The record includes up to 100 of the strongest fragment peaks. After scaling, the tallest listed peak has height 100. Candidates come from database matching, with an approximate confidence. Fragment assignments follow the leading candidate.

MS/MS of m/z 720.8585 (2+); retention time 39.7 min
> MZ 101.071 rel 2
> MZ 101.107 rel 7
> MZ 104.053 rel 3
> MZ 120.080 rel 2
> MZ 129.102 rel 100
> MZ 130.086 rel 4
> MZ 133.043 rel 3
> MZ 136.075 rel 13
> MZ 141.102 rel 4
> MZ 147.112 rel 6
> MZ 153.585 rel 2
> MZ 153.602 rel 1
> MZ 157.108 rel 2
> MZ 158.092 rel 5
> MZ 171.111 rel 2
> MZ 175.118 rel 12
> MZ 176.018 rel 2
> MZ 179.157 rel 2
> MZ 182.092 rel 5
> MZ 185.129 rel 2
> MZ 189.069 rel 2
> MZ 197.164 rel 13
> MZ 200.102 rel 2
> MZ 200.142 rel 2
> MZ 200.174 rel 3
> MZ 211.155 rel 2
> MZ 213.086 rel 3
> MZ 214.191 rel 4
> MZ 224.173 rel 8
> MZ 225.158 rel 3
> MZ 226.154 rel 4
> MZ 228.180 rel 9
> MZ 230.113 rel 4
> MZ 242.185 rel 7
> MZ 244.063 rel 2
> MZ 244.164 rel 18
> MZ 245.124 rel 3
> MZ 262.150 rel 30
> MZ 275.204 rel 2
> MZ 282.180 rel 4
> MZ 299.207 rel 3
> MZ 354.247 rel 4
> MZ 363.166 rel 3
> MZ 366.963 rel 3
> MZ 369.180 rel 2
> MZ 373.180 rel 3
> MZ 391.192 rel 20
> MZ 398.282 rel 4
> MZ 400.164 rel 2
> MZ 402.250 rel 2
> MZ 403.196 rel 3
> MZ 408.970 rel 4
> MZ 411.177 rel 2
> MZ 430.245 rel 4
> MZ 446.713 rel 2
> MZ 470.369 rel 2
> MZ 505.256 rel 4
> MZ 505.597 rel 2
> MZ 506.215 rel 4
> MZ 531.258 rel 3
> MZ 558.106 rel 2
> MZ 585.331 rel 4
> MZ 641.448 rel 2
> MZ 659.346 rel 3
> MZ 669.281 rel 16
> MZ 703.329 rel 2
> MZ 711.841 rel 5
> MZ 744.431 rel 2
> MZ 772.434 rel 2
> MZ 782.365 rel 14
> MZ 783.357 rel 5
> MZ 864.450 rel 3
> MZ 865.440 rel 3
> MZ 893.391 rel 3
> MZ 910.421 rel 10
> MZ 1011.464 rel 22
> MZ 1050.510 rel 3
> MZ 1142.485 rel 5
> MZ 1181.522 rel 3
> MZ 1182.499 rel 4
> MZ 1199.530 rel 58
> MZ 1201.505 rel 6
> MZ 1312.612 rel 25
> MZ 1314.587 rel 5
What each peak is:
175.118: y1 +R
262.150: y2 +S
391.192: y3 +E
506.215: y4 +D
669.281: y5 +Y
782.365: y6 +I
910.421: y7 +Q
1011.464: y8 +T
1199.530: y10 +GM
1312.612: y11 +L
242.185: b2 +KL
299.207: b3 +G
430.245: b4 +M
659.346: b6 +TQ
772.434: b7 +I
157.108: y1-H2O
158.092: y1-NH3
245.124: y2-NH3
373.180: y3-H2O
893.391: y7-NH3
446.713: y7-H2O^2
1181.522: y10-H2O
1182.499: y10-NH3
224.173: b2-H2O
225.158: b2-NH3
282.180: b3-NH3
101.107: a1
214.191: a2
402.250: a4
171.111: int LG
189.069: int GM
230.113: int TQ
403.196: int LGMT
101.071: Imm-Q
104.053: Imm-M
136.075: Imm-Y
Best hit: KLGMTQIYDESR (0.99)
Modified residues: none; Precursor error: -3.8 ppm; Bond coverage: 11 of 11; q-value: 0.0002; Precursor neutral mass: 1439.702 Da

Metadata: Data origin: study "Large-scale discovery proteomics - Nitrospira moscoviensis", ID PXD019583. Species: Nitrospira moscoviensis. Sample details: run type: fraction series; strain: M-1; genome: NZ_CP011801.1; material: cells; medium: NOB mineral salts medium with nitrite; setting: membrane bioreactor, steady state; extract: soluble protein fraction, high pH reversed-phase fractionated; fraction: high pH fraction 3. The proteins underwent trypsin digestion. Acquired on Q Exactive.